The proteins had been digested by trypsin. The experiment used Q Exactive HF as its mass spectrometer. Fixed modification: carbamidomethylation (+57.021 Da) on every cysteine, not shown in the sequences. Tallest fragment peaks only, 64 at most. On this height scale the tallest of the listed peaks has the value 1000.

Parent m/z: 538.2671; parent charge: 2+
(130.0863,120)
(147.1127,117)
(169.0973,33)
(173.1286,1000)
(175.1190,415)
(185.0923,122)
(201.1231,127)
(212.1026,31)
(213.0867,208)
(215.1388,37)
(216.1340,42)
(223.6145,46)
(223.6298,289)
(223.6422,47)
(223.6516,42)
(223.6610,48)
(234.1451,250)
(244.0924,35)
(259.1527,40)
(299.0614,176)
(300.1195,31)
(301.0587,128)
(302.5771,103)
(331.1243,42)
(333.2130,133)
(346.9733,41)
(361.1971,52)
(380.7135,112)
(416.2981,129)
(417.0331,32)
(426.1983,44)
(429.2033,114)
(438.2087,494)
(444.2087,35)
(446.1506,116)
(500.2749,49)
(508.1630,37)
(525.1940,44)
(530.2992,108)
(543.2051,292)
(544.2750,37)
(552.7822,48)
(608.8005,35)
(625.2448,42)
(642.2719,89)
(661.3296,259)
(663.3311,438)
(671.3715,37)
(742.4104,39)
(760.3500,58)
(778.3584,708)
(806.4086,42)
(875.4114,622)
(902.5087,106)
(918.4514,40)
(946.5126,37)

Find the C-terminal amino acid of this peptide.
Lysine (K)

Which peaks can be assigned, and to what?
130.09 y1-NH3+; 147.11 y1+; 173.13 a2+; 185.09 int(PD-CO); 201.12 b2+; 213.09 int(PD); 216.13 y2-H2O+; 234.15 y2+; 244.09 int(NE); 300.12 int(PDS); 331.12 int(SNE); 333.21 y3+; 429.20 y8-H2O++; 438.21 y8++; 446.15 int(DSNE); 543.21 int(PDSNE); 642.27 int(PDSNEV); 663.33 y6+; 760.35 y7-H2O+; 778.36 y7+; 875.41 y8+

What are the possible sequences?
SLPDSNEVSK
Match probability: 0.99

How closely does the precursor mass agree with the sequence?
Theory gives m/z 538.2669; the error is then +0.3 ppm.

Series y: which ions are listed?
y1, y2, y3, y6, y7 and y8.

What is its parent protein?
AP-1 complex subunit beta-1 (KK1_025384, A0A151SCZ4), residues 749 to 758.